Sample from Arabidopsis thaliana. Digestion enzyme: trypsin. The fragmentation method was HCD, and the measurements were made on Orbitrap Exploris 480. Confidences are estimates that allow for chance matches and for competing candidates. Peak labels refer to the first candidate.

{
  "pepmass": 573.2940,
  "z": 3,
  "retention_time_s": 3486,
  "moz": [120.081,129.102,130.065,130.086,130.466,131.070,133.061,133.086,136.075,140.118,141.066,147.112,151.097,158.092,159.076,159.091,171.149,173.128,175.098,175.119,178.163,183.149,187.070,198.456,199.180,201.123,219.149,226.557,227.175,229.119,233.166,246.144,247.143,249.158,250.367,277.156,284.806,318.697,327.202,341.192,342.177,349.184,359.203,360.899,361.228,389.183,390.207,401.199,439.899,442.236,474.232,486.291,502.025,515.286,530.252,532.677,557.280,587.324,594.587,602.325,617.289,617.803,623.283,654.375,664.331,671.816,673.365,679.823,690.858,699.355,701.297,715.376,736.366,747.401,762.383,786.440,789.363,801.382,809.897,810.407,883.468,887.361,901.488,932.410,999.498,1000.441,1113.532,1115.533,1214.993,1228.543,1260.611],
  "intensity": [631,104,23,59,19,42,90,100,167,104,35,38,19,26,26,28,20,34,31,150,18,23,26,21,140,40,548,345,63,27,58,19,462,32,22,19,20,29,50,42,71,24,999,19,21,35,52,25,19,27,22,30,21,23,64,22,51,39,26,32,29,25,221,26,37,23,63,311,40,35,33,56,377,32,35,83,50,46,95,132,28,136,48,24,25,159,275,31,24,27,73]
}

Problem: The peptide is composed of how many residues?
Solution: 14 residues.

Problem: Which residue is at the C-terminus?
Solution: Arginine (R)

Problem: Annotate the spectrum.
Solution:
120.08 Imm-F
158.09 y1-NH3
159.08 GE-CO internal
159.09 Imm-W
175.12 y1
187.07 GE internal
199.18 LL-CO internal
219.15 a2
227.18 LL internal
247.14 b2
341.19 y3-H2O
342.18 y3-NH3
359.20 y3
474.23 y4
530.25 y8^2
623.28 y10^2
671.82 b11-NH3^2
679.82 y11^2
736.37 y12^2
801.38 y13-NH3^2
809.90 y13^2
810.41 y13^2 13C
1228.54 y10-NH3

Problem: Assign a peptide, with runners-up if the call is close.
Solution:
  VFLLGENRWEDPSR, probability 0.99

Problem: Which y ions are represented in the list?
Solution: y1, y3, y4, y8, y10, y11, y12 and y13.

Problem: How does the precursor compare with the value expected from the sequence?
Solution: Using the theoretical m/z of 573.2934, one obtains an error of +1.0 ppm.

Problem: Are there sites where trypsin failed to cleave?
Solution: 1, on the C-terminal side of R8.